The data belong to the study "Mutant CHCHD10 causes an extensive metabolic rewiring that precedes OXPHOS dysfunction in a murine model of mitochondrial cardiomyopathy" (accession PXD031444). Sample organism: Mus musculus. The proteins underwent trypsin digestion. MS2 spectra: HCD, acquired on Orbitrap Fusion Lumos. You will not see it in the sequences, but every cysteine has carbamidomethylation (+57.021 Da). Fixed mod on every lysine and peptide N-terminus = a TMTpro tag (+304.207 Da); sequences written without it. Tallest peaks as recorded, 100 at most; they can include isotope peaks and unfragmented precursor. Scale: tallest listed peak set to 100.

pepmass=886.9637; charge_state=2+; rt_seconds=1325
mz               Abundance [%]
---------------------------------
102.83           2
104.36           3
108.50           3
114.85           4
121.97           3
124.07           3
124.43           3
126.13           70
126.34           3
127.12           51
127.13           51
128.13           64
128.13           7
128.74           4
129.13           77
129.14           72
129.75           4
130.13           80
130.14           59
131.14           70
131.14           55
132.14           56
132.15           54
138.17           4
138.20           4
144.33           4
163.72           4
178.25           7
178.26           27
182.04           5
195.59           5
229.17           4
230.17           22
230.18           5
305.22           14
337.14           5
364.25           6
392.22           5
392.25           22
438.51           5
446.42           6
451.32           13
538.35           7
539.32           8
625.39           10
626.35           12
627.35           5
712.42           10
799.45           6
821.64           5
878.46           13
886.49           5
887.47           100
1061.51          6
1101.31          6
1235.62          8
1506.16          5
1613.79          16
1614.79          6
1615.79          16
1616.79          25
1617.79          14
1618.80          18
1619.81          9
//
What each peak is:
tag reporter: 130.13
tag reporter: 129.13
tag reporter: 129.14
tag reporter: 131.14
tag reporter: 126.13
tag reporter: 128.13
tag reporter: 130.14
tag reporter: 132.14
tag reporter: 131.14
tag reporter: 132.15
tag reporter: 127.12
tag reporter: 127.13
b1: 392.25
tag ion: 305.22
y1: 451.32
prec-NH3^2: 878.46
b3: 626.35
y3: 625.39
y4: 712.42
b2: 539.32
tag reporter: 128.13
y2: 538.35
a1: 364.25
y5: 799.45
b8: 1061.51
b3+i: 627.35
Top hit: SFSSSSSSSSSK
Match confidence: 99%
Also possible: nothing close
Mods: only the fixed ones | Elemental formula: C61[13C]14H123N15[15N]4O29 | Monoisotopic mass: 1771.9085 Da | Mass error: +2.4 ppm | Explained intensity: 70% | Cleavages seen: 8 of 11 | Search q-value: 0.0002 | Protein match: Smoothelin (Smtn, Q921U8) | Location: 711-722 | Taxon: Mus musculus